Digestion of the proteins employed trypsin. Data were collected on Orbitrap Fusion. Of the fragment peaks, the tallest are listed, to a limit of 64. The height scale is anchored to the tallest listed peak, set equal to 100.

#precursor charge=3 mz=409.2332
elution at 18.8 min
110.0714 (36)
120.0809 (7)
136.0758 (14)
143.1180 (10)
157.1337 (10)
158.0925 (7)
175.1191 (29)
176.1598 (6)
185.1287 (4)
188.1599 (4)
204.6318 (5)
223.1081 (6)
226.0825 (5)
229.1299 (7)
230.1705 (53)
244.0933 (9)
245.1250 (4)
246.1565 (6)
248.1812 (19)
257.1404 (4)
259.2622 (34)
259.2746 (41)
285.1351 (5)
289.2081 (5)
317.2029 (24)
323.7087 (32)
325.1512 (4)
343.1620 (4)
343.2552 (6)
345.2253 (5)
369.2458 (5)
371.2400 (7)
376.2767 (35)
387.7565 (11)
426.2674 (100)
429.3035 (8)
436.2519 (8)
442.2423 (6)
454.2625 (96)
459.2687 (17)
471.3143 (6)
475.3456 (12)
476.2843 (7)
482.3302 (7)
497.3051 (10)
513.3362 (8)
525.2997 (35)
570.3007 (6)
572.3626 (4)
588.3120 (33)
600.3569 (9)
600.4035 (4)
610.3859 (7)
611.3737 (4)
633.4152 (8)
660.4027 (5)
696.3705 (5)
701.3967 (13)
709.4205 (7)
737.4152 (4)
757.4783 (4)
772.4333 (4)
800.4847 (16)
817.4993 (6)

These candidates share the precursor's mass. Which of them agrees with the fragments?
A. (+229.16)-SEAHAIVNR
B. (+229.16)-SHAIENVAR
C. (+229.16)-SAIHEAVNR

Answer: B

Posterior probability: 0.99
Annotated peaks: 175.1191 (y1+); 246.1565 (y2+); 345.2253 (y3+); 459.2687 (y4+); 588.3120 (y5+); 701.3967 (y6+); 772.4333 (y7+); 317.2029 (b1+); 454.2625 (b2+); 525.2997 (b3+); 158.0925 (y1-NH3+); 229.1299 (y2-NH3+); 442.2423 (y4-NH3+); 570.3007 (y5-H2O+); 436.2519 (b2-H2O+); 289.2081 (a1+); 426.2674 (a2+); 497.3051 (a3+); 157.1337 (int AI-CO); 185.1287 (int AI); 226.0825 (int EN-H2O); 244.0933 (int EN); 325.1512 (int ENV-H2O); 343.1620 (int ENV); 110.0714 (imm(H)); 230.1705 (intact tag)